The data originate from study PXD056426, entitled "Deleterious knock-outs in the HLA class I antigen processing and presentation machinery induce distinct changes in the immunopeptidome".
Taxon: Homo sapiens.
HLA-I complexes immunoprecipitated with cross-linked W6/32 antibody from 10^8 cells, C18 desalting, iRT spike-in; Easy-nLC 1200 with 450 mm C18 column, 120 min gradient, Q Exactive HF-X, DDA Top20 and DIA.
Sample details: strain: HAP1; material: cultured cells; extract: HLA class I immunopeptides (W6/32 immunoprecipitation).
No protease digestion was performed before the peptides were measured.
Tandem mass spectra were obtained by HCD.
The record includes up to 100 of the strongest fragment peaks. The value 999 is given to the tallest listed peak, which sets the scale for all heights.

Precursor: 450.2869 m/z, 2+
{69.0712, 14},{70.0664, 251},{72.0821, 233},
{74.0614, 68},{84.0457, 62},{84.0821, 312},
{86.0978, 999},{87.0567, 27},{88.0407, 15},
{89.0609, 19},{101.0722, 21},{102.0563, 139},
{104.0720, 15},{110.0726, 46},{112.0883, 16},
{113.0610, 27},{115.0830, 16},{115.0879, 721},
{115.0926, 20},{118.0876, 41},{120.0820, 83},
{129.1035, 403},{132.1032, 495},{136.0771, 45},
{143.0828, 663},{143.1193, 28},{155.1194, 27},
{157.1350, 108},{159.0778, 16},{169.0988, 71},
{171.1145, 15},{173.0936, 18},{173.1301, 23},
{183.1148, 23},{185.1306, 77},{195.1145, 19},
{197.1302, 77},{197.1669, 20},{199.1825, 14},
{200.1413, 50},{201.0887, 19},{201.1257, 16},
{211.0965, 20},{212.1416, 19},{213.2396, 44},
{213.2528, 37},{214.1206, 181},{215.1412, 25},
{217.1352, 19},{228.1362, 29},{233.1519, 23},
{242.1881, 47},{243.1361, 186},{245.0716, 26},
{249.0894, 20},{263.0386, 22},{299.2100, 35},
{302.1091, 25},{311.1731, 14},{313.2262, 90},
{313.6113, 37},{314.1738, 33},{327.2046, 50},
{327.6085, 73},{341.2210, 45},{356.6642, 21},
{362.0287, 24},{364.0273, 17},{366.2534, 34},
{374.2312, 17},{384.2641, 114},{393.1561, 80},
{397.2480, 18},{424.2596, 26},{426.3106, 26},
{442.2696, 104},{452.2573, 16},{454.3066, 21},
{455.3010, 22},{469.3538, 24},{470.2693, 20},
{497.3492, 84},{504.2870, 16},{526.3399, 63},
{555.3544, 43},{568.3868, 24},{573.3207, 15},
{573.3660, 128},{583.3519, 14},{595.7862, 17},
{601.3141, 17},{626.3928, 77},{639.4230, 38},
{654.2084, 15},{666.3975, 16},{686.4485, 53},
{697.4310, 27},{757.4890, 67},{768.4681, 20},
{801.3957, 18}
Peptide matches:
1. AAAIKALEL: 99%
Modified residues: none
Theoretical neutral mass: 898.5488 Da
Error: +11.6 ppm
Explained intensity: 63%
Backbone bonds with an ion: 7 of 8
Source protein: Ubiquitin-protein ligase E3A (UBE3A, Q05086)
Species: Homo sapiens
Observed mass: 898.559 Da
Interpreted peaks:
mz,ion
132.1032,y1
374.2312,y3
573.3660,y5
686.4485,y6
757.4890,y7
143.0828,b2
214.1206,b3
327.2046,b4
455.3010,b5
526.3399,b6
639.4230,b7
768.4681,b8
243.1361,y2-H2O
555.3544,y5-H2O
115.0879,a2
299.2100,a4
157.1350,internal AI-CO
185.1306,internal AI
200.1413,internal KA
242.1881,internal IK
313.2262,internal AIK
314.1738,internal ALE
384.2641,internal AAIK
426.3106,internal IKAL
442.2696,internal KALE
84.0457,imm E-H2O
84.0821,imm K-NH3
86.0978,imm L/I
102.0563,imm E